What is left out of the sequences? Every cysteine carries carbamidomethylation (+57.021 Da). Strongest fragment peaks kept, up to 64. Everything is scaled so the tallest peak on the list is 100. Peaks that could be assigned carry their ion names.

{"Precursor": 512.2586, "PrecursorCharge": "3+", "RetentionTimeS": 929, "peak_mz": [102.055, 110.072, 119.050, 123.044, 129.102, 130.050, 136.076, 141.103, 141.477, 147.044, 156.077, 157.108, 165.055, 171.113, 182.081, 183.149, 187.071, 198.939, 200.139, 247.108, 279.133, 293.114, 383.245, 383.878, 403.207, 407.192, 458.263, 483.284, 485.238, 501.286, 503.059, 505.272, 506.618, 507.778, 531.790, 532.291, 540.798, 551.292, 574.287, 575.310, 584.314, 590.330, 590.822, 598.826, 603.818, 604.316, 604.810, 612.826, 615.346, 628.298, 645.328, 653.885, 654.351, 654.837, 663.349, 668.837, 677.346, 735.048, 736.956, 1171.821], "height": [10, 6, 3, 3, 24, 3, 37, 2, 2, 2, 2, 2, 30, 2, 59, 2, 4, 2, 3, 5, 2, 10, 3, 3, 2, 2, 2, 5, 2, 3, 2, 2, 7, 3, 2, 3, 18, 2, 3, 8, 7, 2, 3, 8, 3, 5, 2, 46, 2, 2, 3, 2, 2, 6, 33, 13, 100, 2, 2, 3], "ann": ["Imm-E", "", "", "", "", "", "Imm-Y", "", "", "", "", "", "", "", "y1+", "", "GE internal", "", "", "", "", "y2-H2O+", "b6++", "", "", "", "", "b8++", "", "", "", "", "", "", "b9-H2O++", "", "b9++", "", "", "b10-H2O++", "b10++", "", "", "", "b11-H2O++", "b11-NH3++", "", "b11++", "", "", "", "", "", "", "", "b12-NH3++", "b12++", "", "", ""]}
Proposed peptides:
* RINKPRAEDSGEY (prob. 0.99)
Mods: none | Mass error: +0.3 ppm | Explained intensity: 62% | Cleavages seen: 6 of 12 | Protein: Neuroplastin (NPTN, Q9Y639) | Protein positions: 204-216 | Taxon: Homo sapiens | Residues whose order the peaks leave open: R1-R6, A7-E8

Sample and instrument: This one is from Homo sapiens. Conditions of this sample: material: prefrontal cortex, sarkosyl-insoluble filament extract; clinical group: FTLD-TDP type C; extract: sarkosyl-insoluble, chymotrypsin digest; fraction: 4. Protease: chymotrypsin. Acquired on Q Exactive Plus with HCD.